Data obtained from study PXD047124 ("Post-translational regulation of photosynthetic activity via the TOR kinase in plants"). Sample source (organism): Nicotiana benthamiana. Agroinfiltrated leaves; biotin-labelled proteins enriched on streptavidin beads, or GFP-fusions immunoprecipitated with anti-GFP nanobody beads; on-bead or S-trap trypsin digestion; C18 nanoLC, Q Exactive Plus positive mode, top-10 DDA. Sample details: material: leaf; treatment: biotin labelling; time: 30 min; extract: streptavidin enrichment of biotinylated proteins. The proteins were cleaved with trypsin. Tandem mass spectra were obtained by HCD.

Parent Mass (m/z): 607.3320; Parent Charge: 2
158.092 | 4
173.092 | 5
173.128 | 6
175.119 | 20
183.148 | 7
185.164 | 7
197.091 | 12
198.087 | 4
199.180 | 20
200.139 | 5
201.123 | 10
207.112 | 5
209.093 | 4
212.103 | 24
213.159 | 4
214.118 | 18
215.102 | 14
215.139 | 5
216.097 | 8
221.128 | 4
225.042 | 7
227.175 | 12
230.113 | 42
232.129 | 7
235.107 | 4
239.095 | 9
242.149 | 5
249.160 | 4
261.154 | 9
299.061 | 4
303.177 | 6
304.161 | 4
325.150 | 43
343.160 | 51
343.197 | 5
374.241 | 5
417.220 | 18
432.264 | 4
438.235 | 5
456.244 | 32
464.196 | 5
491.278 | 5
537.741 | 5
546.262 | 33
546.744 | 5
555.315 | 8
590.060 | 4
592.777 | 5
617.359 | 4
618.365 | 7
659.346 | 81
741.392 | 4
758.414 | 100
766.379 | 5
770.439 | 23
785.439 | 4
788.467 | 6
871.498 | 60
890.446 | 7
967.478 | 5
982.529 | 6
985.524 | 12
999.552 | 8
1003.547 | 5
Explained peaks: 175.119 y1 +R, 303.177 y2 +Q, 417.220 y3 +N, 546.262 y4 +E, 659.346 y5 +I, 758.414 y6 +V, 871.498 y7 +L, 999.552 y8 +Q, 215.102 b2 +[Acetyl]-AT, 343.160 b3 +Q, 456.244 b4 +L, 555.315 b5 +V, 158.092 y1-NH3, 741.392 y6-NH3, 982.529 y8-NH3, 491.278 y8-H2O²⁺, 197.091 b2-H2O, 325.150 b3-H2O, 438.235 b4-H2O, 185.164 int. LV-CO, 212.103 int. TQ-H2O, 213.159 int. LV, 230.113 int. TQ, 242.149 int. QL, 343.197 int. TQL
Peptide call: [Acetyl]-ATQLVIENQR - near certain
Mods: acetylation on the N-terminus | Mass error: +2.6 ppm | Share of listed intensity explained: 69% | Backbone bonds with an ion: 8 of 9 | Source protein: Uncharacterized protein LOC104229222 (LOC104229222, A0A1U7WNG3) | Residues: 2-11 | Order not shown by the fragments: A1-T2